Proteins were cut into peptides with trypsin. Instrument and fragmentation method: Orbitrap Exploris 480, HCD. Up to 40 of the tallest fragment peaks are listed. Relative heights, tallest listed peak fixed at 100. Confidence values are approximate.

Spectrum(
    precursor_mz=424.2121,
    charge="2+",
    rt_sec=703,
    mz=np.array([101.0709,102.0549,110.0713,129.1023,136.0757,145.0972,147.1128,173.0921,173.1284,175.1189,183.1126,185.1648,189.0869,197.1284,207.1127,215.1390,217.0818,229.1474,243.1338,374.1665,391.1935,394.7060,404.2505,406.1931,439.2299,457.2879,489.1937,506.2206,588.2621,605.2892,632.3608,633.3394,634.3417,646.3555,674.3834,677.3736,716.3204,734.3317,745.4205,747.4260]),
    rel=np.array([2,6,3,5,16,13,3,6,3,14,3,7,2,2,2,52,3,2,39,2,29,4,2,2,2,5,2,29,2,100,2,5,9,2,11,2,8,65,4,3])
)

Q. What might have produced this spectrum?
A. {"IEVDSER": "99%"}

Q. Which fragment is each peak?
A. y1 +R (175.1189); y3 +SE (391.1935); y4 +D (506.2206); y5 +V (605.2892); y6 +E (734.3317); b2 +IE (243.1338); y3-NH3 (374.1665); y4-NH3 (489.1937); y5-NH3 (588.2621); y6-H2O (716.3204); a2 (215.1390); internal-SE-CO (189.0869); internal-SE (217.0818); Imm-E (102.0549)

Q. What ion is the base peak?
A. Identity of m/z 605.2892: y5 - the last 5 residues (VDSER), charge 1+.

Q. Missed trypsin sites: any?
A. No, none.